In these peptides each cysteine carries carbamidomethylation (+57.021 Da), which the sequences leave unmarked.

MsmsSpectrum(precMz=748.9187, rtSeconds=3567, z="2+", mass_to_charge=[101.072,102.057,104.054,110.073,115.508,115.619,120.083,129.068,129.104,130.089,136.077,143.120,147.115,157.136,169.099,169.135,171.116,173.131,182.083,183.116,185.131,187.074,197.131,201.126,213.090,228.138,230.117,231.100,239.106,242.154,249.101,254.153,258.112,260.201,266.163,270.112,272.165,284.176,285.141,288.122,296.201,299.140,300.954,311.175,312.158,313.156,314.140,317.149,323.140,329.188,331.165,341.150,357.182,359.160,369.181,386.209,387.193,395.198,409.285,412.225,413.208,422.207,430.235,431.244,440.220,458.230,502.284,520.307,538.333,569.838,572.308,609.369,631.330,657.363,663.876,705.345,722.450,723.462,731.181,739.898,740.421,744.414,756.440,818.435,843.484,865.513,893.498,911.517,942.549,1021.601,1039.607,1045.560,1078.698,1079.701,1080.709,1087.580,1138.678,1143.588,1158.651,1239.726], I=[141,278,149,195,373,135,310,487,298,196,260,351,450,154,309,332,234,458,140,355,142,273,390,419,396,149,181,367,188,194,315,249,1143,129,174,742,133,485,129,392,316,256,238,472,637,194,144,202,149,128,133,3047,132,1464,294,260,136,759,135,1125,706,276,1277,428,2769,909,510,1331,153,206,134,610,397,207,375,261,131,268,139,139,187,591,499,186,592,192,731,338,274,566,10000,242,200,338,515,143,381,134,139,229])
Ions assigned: {"101.07": "a2", "102.06": "E immonium", "110.07": "H immonium", "120.08": "F immonium", "129.07": "b2", "129.10": "y1-H2O", "130.09": "y1-NH3", "147.12": "y1", "169.14": "internal VP-CO", "173.13": "internal TV-CO", "183.12": "internal TV-H2O", "187.07": "internal GE", "197.13": "internal VP", "201.13": "internal TV", "213.09": "internal ET-H2O", "230.12": "a3", "231.10": "internal ET", "258.11": "b3", "266.16": "y2-H2O", "270.11": "internal GET-H2O", "284.18": "y2", "288.12": "internal GET", "296.20": "internal VPV", "331.17": "a4", "341.15": "b4-H2O", "359.16": "b4", "387.19": "internal GETV", "409.29": "internal PVVL", "430.24": "a5", "431.24": "y3", "440.22": "b5-H2O", "458.23": "b5", "502.28": "y4", "520.31": "y9^2+", "538.33": "internal PVVLE", "569.84": "y10^2+", "609.37": "internal PVVLEA", "631.33": "y5", "744.41": "y6", "843.48": "y7", "942.55": "y8", "1021.60": "y9-H2O", "1039.61": "y9", "1138.68": "y10", "1239.73": "y11"}
Suggested sequence: AGETVPVVLEAFHK 0.99
Modifications: none | Species: Carnobacterium divergens | Observed mass: 1495.823 Da | Specificity: one end was not made by the enzyme

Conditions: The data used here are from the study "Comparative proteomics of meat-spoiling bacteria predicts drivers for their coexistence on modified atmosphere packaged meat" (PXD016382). Recorded for this sample: material: bacterial cells; medium: meat simulation medium; time: exponential growth phase. enzyme=trypsin. Instrument: Q Exactive HF-X; fragmentation: HCD.